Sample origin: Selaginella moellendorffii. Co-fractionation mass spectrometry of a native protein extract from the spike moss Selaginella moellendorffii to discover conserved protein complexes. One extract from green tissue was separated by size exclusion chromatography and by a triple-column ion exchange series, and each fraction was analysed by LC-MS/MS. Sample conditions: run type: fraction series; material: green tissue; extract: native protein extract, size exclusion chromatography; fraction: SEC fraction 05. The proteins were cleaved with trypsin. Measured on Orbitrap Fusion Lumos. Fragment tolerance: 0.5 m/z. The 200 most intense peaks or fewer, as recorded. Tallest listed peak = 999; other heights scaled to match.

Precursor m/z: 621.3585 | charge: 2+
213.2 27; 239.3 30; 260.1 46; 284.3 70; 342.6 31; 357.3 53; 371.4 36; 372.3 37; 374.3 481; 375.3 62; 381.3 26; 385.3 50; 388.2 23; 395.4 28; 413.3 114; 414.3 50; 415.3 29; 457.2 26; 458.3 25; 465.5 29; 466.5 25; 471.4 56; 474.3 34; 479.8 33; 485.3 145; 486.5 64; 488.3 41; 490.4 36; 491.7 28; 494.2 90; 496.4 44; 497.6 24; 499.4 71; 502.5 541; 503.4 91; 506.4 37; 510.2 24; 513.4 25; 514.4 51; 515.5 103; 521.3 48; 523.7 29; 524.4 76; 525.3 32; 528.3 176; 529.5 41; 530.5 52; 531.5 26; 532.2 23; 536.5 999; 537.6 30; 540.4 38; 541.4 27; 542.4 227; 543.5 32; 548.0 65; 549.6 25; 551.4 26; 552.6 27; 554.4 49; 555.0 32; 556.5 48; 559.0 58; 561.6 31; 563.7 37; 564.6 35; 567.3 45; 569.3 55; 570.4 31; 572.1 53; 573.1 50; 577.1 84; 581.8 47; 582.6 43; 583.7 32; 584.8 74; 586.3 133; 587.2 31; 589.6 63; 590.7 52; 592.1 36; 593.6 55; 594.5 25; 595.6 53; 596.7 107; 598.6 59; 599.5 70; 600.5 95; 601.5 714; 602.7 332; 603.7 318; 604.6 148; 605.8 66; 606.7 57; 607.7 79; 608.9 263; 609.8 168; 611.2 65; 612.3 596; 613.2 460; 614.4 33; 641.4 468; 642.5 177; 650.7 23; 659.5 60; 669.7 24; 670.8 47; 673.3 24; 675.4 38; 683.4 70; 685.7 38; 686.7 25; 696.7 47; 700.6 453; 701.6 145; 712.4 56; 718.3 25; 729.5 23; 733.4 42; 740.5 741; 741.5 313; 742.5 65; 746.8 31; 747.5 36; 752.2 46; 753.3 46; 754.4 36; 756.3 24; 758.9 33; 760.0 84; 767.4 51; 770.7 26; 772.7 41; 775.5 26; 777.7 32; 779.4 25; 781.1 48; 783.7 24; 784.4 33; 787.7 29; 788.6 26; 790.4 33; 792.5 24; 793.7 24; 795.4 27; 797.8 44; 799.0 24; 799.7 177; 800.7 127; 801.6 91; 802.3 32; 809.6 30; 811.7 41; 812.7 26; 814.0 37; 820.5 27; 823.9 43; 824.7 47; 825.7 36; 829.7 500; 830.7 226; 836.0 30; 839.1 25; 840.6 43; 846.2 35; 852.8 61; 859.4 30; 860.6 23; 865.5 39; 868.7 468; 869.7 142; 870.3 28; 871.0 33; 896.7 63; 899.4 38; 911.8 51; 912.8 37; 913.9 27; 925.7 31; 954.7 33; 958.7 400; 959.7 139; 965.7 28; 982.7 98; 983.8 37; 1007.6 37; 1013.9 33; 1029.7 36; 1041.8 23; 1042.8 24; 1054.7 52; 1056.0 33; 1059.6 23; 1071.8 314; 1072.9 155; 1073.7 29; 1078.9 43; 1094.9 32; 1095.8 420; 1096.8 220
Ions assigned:
- 374.3: y3
- 502.5: y4
- 601.5: y5
- 700.6: y6
- 829.7: y7
- 958.7: y8
- 1071.8: y9
- 536.5: y9++
- 586.3: y10++
- 284.3: b3
- 413.3: b4
- 542.4: b5
- 641.4: b6
- 740.5: b7
- 868.7: b8
- 982.7: b9
- 1095.8: b10
- 485.3: y4-NH3
- 577.1: y10-H2O++
- 395.4: b4-H2O
- 612.3: prec-H2O++
- 375.3: y3 M+1
- 503.4: y4 M+1
- 543.5: b5 M+1
- 602.7: y5 M+1
- 642.5: b6 M+1
- 701.6: y6 M+1
- 741.5: b7 M+1
- 830.7: y7 M+1
- 869.7: b8 M+1
- 959.7: y8 M+1
- 983.8: b9 M+1
- 1072.9: y9 M+1
- 1096.8: b10 M+1
Peptide: AVLEEVVQNLK
Confidence: high, 99%
Not ruled out: none found
Modifications: none
Elemental formula: C55H96N14O18
Monoisotopic mass: 1240.7027 Da
Error: -0.2 ppm
Backbone bonds with an ion: 10 of 10
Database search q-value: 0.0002
Protein's organism: Selaginella moellendorffii